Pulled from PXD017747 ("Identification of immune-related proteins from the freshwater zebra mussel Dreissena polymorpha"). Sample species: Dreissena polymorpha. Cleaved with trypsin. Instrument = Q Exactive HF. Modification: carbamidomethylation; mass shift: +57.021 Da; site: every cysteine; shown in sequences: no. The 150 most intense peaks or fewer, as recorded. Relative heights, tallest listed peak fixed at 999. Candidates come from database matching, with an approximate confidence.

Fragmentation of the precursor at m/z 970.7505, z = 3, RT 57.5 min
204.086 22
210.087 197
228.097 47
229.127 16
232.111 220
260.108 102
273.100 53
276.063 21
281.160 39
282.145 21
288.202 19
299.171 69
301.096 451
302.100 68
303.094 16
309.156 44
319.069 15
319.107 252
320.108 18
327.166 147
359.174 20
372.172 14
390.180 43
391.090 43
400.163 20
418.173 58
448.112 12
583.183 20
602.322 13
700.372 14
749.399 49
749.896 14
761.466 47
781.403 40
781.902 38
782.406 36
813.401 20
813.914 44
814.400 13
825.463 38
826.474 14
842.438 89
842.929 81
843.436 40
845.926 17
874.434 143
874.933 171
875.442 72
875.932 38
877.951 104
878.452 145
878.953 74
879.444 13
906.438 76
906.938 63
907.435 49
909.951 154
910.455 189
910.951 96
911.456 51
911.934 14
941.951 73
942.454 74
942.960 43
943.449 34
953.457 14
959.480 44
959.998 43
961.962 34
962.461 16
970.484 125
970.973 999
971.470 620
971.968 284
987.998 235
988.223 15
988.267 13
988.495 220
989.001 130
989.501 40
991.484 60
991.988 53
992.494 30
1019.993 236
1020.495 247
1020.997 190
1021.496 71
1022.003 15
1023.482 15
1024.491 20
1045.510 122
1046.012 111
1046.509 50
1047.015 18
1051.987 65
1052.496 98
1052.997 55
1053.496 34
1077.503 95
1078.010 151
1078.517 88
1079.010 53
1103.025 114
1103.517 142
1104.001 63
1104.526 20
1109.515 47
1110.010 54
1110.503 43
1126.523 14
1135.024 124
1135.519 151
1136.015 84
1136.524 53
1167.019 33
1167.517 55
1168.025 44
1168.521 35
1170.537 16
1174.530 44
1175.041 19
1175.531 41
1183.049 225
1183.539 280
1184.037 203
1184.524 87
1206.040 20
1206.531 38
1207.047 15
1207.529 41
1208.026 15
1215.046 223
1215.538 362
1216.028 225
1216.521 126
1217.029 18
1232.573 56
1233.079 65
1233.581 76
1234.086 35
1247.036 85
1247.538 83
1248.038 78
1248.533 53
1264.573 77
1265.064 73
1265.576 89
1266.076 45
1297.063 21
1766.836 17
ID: GTCVCDDGYAGEYCVASRPLPM[Oxidation]M[Oxidation]LR
Confidence: 0.90
Molecular formula: C119H188N34O41S5 | Backbone bonds with an ion: 11 of 24 | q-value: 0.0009 | Neutral mass: 2909.230 Da | Order not fixed by the main ion series: G1-C3, G11-E12, Y13-V15, A16-M23, L24-R25
What each peak is:
y(2)	288.202
y(10)^2+	602.322
y(13)^2+	813.401
y(15)^2+	906.438
y(16)^2+	941.951
y(17)^2+	1023.482
y(18)^2+	1051.987
y(19)^2+	1109.515
y(20)^2+	1167.019
y(21)^2+	1247.036
b(3)	319.107
b(4)	418.173
y(7)-CH4SO	825.463
y(13)-CH4SO^2+	781.403
y(15)-CH4SO^2+	874.434
y(16)-CH4SO^2+	909.951
y(17)-CH4SO^2+	991.484
y(18)-CH4SO^2+	1019.993
y(19)-CH4SO^2+	1077.503
y(20)-CH4SO^2+	1135.024
b(3)-H2O	301.096
b(4)-H2O	400.163
a(4)	390.180
b(3)-H2O 13C	302.100
b(3) 13C	320.108
y(13)-CH4SO^2+ 13C	781.902
y(13)-CH4SO^2+ 13C2	782.406
y(15)-CH4SO^2+ 13C	874.933
y(15)-CH4SO^2+ 13C2	875.442
y(15)^2+ 13C	906.938
y(15)^2+ 13C2	907.435
y(16)-CH4SO^2+ 13C	910.455
y(16)-CH4SO^2+ 13C2	910.951
y(16)-CH4SO^2+ 13C3	911.456
y(16)^2+ 13C	942.454
y(16)^2+ 13C2	942.960
y(17)-CH4SO^2+ 13C	991.988
y(17)-CH4SO^2+ 13C2	992.494
y(18)-CH4SO^2+ 13C	1020.495
y(18)-CH4SO^2+ 13C2	1020.997
y(18)-CH4SO^2+ 13C3	1021.496
y(18)^2+ 13C	1052.496
y(18)^2+ 13C2	1052.997
y(18)^2+ 13C3	1053.496
y(19)-CH4SO^2+ 13C	1078.010
y(19)-CH4SO^2+ 13C2	1078.517
y(19)-CH4SO^2+ 13C3	1079.010
y(19)^2+ 13C	1110.010
y(19)^2+ 13C2	1110.503
y(20)-CH4SO^2+ 13C	1135.519
y(20)-CH4SO^2+ 13C2	1136.015
y(20)-CH4SO^2+ 13C3	1136.524
y(20)^2+ 13C	1167.517
y(20)^2+ 13C2	1168.025
y(20)^2+ 13C3	1168.521
y(21)^2+ 13C	1247.538
y(21)^2+ 13C2	1248.038
y(21)^2+ 13C3	1248.533